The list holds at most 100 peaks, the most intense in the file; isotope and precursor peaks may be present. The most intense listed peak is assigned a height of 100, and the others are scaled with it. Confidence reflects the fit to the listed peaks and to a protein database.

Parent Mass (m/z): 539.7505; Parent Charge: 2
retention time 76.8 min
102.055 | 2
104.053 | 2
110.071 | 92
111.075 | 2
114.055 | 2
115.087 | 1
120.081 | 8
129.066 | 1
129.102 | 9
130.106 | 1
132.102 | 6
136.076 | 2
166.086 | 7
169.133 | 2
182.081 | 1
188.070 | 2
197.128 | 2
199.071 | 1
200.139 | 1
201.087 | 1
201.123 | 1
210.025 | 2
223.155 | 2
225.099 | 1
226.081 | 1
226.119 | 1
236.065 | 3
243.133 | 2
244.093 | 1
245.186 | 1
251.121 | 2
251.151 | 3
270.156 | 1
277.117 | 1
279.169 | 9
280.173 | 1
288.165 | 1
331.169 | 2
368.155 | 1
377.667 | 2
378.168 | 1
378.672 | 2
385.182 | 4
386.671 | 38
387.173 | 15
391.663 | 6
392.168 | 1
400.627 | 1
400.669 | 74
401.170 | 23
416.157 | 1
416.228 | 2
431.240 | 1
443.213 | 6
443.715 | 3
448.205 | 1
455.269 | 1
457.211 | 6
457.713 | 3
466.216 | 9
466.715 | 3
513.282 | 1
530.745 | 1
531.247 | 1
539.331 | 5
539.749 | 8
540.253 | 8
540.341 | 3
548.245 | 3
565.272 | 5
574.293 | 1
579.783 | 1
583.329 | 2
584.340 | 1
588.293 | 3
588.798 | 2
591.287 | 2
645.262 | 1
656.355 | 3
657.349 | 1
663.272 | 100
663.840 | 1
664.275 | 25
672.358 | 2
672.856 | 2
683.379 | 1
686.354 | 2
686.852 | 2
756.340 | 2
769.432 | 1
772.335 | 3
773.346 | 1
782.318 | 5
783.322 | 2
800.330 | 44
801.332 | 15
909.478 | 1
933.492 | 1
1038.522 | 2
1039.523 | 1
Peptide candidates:
1. (ac)-ARDYDHLF (prob. 99%)
Modifications: acetylation on the N-terminus
Elemental formula: C49H67N13O15
Calculated monoisotopic mass: 1077.4880 Da
Share of listed intensity explained: 72%
Bond coverage: 7 of 7
Protein: Ras-related protein Rab-35 (RAB35, Q15286)
Location: 2-9
Observed mass: 1077.486 Da
Ion assignments: 110.071 -> immonium H, 111.075 -> immonium H isotope, 114.055 -> b1, 120.081 -> immonium F, 136.076 -> immonium Y, 166.086 -> y1, 223.155 -> int HL-CO, 251.151 -> int HL, 270.156 -> b2, 279.169 -> y2, 280.173 -> y2 isotope, 368.155 -> b3-NH3, 385.182 -> b3, 391.663 -> b6-H2O++, 392.168 -> b6-H2O++ isotope, 400.669 -> b6++, 401.170 -> b6++ isotope, 416.157 -> int YDH, 416.228 -> y3, 448.205 -> b7-H2O++, 457.211 -> b7++, 457.713 -> b7++ isotope, 530.745 -> precursor-H2O++, 531.247 -> precursor-H2O++ isotope, 539.749 -> precursor++, 540.253 -> precursor++ isotope, 548.245 -> b4, 645.262 -> b5-H2O, 663.272 -> b5, 664.275 -> b5 isotope, 772.335 -> a6, 782.318 -> b6-H2O, 783.322 -> b6-H2O isotope, 800.330 -> b6, 801.332 -> b6 isotope

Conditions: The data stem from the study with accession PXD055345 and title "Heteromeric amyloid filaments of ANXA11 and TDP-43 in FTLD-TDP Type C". Material from Homo sapiens was analysed. Recorded for this sample: material: prefrontal cortex, sarkosyl-insoluble filament extract; clinical group: FTLD-TDP type C; extract: sarkosyl-insoluble, chymotrypsin digest; fraction: 1. The protease here was chymotrypsin. How were the spectra acquired? On Q Exactive Plus, using HCD.